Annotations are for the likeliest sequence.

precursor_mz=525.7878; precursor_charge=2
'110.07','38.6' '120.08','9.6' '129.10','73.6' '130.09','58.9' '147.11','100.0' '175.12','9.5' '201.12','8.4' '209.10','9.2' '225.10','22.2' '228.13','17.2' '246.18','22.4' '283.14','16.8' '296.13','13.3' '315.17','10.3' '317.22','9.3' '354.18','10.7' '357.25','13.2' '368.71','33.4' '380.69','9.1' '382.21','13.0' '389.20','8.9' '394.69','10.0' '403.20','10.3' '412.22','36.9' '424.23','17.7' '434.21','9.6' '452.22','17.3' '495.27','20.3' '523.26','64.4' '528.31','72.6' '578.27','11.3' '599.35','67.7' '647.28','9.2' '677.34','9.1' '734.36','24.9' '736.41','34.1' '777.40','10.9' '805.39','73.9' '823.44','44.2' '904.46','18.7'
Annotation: 110.07 [immonium H]; 129.10 [y1-H2O]; 130.09 [y1-NH3]; 147.11 [y1]; 201.12 [int IS]; 209.10 [int HA]; 225.10 [int SH]; 228.13 [b3]; 246.18 [y2]; 283.14 [int APN]; 296.13 [int SHA]; 315.17 [b4]; 317.22 [y3]; 354.18 [int APNA]; 368.71 [y7^2+]; 382.21 [int PNAV]; 394.69 [b9-NH3^2+]; 403.20 [b9^2+]; 412.22 [y8^2+]; 424.23 [a5]; 434.21 [b5-H2O]; 452.22 [b5]; 495.27 [a6]; 523.26 [b6]; 528.31 [y5]; 599.35 [y6]; 734.36 [b8]; 736.41 [y7]; 777.40 [a9]; 805.39 [b9]; 823.44 [y8]; 904.46 [b10]
Candidate sequences:
1) GGISHAPNAVK (almost certain, 99%)
Mods: none | Chemical formula: C45H75N15O14 | Calculated mass: 1049.5618 Da | Precursor error: -0.7 ppm | Cleavages seen: 7 of 10 | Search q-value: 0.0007 | From protein: Gamma-glutamyl hydrolase (Ggh, Q9Z0L8) | Location: 255-265 | Protein's organism: Mus musculus | Observed mass: 1049.561 Da | Order not fixed by the main ion series: G1-I3, P7-N8

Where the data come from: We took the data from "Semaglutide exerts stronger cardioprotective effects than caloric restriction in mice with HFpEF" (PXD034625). organism=Mus musculus. The sample was digested using trypsin. Peptide fragmentation: HCD.